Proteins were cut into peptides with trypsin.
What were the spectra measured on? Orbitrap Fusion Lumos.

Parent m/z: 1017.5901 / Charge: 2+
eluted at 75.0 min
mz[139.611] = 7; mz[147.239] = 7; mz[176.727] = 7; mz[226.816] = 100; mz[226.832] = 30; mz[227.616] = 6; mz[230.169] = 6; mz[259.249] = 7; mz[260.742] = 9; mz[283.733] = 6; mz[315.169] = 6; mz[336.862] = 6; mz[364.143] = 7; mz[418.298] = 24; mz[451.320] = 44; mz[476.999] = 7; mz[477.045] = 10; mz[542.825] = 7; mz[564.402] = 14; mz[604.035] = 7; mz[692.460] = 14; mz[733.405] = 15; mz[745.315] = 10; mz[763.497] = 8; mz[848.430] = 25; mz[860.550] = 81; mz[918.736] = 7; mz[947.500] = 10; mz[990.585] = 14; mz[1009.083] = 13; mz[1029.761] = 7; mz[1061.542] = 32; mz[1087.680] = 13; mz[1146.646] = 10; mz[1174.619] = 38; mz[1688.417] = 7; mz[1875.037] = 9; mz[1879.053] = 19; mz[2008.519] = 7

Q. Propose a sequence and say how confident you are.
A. [TMTpro]-LAEDDVNLPAQLK[TMTpro] (0.99)

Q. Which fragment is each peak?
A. 418.298 [b1]; 451.320 [y1]; 564.402 [y2]; 692.460 [y3]; 733.405 [b4]; 763.497 [y4]; 848.430 [b5]; 860.550 [y5]; 947.500 [b6]; 1009.083 [precursor-NH3^2+]; 1061.542 [b7]; 1087.680 [y7]; 1174.619 [b8]